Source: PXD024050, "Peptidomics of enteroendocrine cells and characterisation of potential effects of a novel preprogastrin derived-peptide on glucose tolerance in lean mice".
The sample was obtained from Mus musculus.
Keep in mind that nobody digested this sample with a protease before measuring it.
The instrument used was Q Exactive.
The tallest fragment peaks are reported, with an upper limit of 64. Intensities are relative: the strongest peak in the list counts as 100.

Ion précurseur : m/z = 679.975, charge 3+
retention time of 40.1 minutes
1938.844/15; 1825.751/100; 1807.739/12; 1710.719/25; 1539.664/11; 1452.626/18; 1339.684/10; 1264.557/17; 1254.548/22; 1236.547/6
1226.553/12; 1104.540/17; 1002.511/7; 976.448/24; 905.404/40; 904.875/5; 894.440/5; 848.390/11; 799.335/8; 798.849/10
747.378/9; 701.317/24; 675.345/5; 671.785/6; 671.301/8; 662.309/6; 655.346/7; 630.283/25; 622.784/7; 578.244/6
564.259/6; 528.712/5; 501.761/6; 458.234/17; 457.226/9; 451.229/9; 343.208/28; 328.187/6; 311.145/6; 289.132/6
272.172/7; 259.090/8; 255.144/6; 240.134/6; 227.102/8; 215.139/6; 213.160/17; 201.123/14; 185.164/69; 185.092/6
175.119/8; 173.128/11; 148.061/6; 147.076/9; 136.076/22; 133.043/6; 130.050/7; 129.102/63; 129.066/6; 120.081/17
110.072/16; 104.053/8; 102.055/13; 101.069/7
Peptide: VIDNGSGMC[+57.0215]KAGFAGDDAPR - firm, 99%
Mods: carbamidomethylation on C9; Intensity explained: 60%; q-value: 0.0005; Taxon: Mus musculus; Neutral mass: 2036.903 Da
Interpreted peaks:
1938.844/15 [y19]; 1825.751/100 [y18]; 1807.739/12 [y18-18]; 1710.719/25 [y17]; 1539.664/11 [y15]; 1452.626/18 [y14]; 1339.684/10 [unassigned]; 1264.557/17 [y12]; 1254.548/22 [unassigned]; 1236.547/6 [unassigned]
1226.553/12 [unassigned]; 1104.540/17 [y11]; 1002.511/7 [unassigned]; 976.448/24 [y10]; 905.404/40 [y9]; 904.875/5 [y18-17(2+)]; 894.440/5 [unassigned]; 848.390/11 [y8]; 799.335/8 [unassigned]; 798.849/10 [y16(2+)]
747.378/9 [unassigned]; 701.317/24 [y7]; 675.345/5 [unassigned]; 671.785/6 [unassigned]; 671.301/8 [unassigned]; 662.309/6 [unassigned]; 655.346/7 [unassigned]; 630.283/25 [y6]; 622.784/7 [unassigned]; 578.244/6 [unassigned]
564.259/6 [unassigned]; 528.712/5 [unassigned]; 501.761/6 [unassigned]; 458.234/17 [y4]; 457.226/9 [unassigned]; 451.229/9 [unassigned]; 343.208/28 [y3]; 328.187/6 [b3]; 311.145/6 [unassigned]; 289.132/6 [int. C[+57.0215]K]
272.172/7 [y2]; 259.090/8 [unassigned]; 255.144/6 [y2-17]; 240.134/6 [unassigned]; 227.102/8 [unassigned]; 215.139/6 [unassigned]; 213.160/17 [b2]; 201.123/14 [unassigned]; 185.164/69 [a2]; 185.092/6 [unassigned]
175.119/8 [y1]; 173.128/11 [unassigned]; 148.061/6 [unassigned]; 147.076/9 [unassigned]; 136.076/22 [unassigned]; 133.043/6 [immonium C(cam)]; 130.050/7 [unassigned]; 129.102/63 [unassigned]; 129.066/6 [int. AG]; 120.081/17 [immonium F]
110.072/16 [unassigned]; 104.053/8 [immonium M]; 102.055/13 [unassigned]; 101.069/7 [unassigned]